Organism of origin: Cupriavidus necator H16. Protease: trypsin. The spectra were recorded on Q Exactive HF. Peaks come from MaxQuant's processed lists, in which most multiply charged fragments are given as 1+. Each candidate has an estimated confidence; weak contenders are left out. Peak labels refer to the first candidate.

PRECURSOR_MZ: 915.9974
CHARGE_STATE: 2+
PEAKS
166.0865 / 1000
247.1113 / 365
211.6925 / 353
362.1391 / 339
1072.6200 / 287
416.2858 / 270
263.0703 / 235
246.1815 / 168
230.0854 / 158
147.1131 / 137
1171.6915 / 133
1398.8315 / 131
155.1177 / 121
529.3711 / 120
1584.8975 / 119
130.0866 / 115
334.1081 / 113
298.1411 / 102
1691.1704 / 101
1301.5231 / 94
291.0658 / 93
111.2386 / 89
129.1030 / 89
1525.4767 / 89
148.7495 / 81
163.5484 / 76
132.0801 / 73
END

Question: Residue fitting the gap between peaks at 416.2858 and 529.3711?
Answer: Delta = 113.0853; match: leucine or isoleucine (L/I) (residue mass 113.0841).

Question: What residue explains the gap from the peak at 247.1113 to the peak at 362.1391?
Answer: The interval measures 115.0278 and matches aspartate (D), residue mass 115.0269.

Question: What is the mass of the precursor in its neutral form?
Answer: 1829.980 Da, found by subtracting 1.00728 from the m/z and multiplying the difference by 2.

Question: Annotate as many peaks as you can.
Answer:
y1-H2O	129.1030
y1-NH3	130.0866
y1	147.1131
y2	246.1815
b2	247.1113
internal M(+15.99)D	263.0703
b3-CH4SO	298.1411
internal M(+15.99)DA	334.1081
b3	362.1391
y4	416.2858
y5	529.3711
y10	1072.6200
y11	1171.6915
y14	1398.8315
y16	1584.8975

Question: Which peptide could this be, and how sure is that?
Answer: VM(+15.99)DAGGLVSDDIIIGLVK
Assignment confidence: confident, 99%